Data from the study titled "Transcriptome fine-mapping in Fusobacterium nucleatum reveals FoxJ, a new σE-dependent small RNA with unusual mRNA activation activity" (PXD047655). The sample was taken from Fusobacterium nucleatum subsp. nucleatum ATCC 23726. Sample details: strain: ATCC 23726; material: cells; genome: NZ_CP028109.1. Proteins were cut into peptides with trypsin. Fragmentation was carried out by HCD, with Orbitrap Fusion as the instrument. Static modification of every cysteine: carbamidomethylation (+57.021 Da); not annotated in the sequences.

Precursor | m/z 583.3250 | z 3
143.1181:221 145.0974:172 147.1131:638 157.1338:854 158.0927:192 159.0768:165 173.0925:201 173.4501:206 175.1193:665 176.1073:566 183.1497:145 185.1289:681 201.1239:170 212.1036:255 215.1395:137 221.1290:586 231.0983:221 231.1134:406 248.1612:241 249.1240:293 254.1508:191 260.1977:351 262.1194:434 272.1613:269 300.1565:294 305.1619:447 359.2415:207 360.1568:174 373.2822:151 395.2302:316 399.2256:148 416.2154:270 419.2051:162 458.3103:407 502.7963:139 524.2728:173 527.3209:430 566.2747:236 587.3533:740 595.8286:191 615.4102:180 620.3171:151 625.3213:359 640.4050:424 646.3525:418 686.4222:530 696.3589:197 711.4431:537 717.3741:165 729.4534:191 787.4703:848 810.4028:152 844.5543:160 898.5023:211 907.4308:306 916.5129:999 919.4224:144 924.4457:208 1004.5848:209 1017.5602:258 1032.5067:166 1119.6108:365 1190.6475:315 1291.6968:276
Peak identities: 147.1131 (y1 +K), 248.1612 (y2 +T), 395.2302 (y3 +F), 524.2728 (y4 +E), 625.3213 (y5 +T), 696.3589 (y6 +A), 810.4028 (y7 +N), 924.4457 (y8 +N), 527.3209 (b5), 640.4050 (b6 +I), 711.4431 (b7 +A)
Candidate: KVLADIALNNATEFTK
Probability: 99%
PTMs: none
Elemental formula: C78H130N20O25
Monoisotopic mass: 1746.9516 Da
Bonds covered: 11 of 15
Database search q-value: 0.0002
Organism: Fusobacterium nucleatum
Order taken from the database: K1-D5
Probable second peptide in the scan: IATGLTADCTKLELLK (3+), giving 185.1289 (b2), 260.1977 (y2), 373.2822 (y3), 615.4102 (y5), 844.5543 (y7), 1004.5848 (y8), 1119.6108 (y9), 1190.6475 (y10), 1291.6968 (y11)